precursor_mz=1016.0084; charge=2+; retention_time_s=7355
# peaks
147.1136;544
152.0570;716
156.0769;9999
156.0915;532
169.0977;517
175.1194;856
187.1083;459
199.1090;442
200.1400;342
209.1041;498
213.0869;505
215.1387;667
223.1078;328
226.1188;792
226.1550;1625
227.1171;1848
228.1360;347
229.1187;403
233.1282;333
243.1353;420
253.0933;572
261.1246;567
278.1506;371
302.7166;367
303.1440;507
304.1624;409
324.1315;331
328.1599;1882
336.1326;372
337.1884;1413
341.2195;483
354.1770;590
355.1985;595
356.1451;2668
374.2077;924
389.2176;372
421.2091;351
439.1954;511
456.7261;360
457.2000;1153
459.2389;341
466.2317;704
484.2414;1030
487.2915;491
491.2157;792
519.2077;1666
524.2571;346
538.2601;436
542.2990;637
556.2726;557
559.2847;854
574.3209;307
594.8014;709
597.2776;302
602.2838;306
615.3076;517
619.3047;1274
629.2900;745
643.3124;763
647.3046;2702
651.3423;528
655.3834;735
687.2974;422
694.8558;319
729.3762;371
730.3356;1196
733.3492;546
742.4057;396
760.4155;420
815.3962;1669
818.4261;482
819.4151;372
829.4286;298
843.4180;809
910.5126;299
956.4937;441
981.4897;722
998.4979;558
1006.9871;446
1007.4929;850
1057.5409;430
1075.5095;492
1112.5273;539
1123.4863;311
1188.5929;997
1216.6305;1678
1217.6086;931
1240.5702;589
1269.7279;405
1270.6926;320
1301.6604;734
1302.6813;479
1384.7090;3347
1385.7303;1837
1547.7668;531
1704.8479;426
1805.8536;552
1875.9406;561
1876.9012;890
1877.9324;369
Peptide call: KPEEYPAPYLLSSVETAH (95%); else PKEEYPAPYLLSSVETAH (5%)
PTMs: none
Mass error: +1.3 ppm
Matched intensity: 67%
Cleavages seen: 14 of 17
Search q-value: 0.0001
Protein: Uncharacterized protein K12H4.5 (K12H4.5, P34526)
Precursor neutral mass: 2030.002 Da
Assignments, assuming the first: y1 at 156.08 | y2 at 227.12 | y3 at 328.16 | y4 at 457.20 | y5 at 556.27 | y6 at 643.31 | y7 at 730.34 | y8 at 843.42 | y9 at 956.49 | y11 at 1216.63 | y13 at 1384.71 | y14 at 1547.77 | y16 at 1805.85 | b2 at 226.16 | b3 at 355.20 | b4 at 484.24 | b5 at 647.30 | b7 at 815.40 | b9 at 1075.51 | b9(2+) at 538.26 | b10 at 1188.59 | b10(2+) at 594.80 | b11 at 1301.66 | b11(2+) at 651.34 | b12(2+) at 694.86 | b17 at 1875.94 | y2-H2O at 209.10 | y4-H2O at 439.20 | b3-H2O at 337.19 | b4-H2O at 466.23 | b5-H2O at 629.29 | b13-H2O(2+) at 729.38 | a5 at 619.30 | parent-H2O(2+) at 1006.99 | parent-NH3(2+) at 1007.49 | int PA at 169.10 | int SV at 187.11 | int VE at 229.12 | int YP-CO at 233.13 | int YP at 261.12 | int PEE at 356.15 | int PYL at 374.21 | int PYLL at 487.29 | int PEEY at 519.21 | int PAPYL at 542.30 | int PYLLS at 574.32 | int PAPYLL at 655.38 | int PEEYPA at 687.30

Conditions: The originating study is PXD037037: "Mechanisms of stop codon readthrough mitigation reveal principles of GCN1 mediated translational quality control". The study's record names Caenorhabditis elegans and Homo sapiens. The proteins had been digested by trypsin. Run on Q Exactive HF, fragmented with HCD.